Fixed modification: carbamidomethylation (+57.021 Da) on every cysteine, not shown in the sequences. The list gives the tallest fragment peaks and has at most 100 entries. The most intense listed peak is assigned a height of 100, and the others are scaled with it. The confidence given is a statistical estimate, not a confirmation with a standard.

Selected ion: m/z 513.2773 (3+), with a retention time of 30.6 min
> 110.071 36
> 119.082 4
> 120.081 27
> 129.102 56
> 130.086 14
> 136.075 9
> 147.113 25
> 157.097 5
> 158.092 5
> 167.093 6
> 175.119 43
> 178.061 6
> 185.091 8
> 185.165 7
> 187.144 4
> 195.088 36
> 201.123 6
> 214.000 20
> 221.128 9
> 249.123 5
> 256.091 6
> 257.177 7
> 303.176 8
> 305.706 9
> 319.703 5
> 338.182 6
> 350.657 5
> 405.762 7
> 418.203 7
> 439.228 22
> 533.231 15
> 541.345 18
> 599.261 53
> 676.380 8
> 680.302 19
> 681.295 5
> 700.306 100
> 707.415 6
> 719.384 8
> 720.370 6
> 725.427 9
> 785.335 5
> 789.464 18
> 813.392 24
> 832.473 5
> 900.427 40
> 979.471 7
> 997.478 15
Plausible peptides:
* KKGNLPSITCTYR: 99%
Mods: only the fixed ones
Molecular formula: C66H112N20O20S
Share of listed intensity explained: 57%
Backbone bonds with an ion: 9 of 12
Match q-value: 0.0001
Precursor neutral mass: 1536.810 Da
Order taken from the database: G3-L5
Fragment assignments:
- b2++, 129.102
- immonium Y, 136.075
- internal PS-CO, 157.097
- y1-NH3+, 158.092
- y1+, 175.119
- internal PS, 185.091
- internal SI, 201.123
- b6++, 319.703
- y2+, 338.182
- y5++, 350.657
- y3+, 439.228
- b5+, 541.345
- y4+, 599.261
- y5+, 700.306
- b7-H2O+, 707.415
- b7+, 725.427
- y6+, 813.392
- y7+, 900.427
- y8-H2O+, 979.471
- y8+, 997.478

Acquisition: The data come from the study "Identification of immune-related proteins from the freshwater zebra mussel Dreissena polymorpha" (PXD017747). Sample organism: Dreissena polymorpha. The study looks for immune proteins of the zebra mussel Dreissena polymorpha by exposing pooled hemolymph ex vivo for 4 h to the protozoan Cryptosporidium parvum or to RNA poly I:C (a virus mimic), against unexposed controls. Hemocytes and plasma were analysed separately by label-free shotgun proteomics, with five replicates per condition and compartment. Digestion: trypsin. Note that the instrument was Q Exactive HF.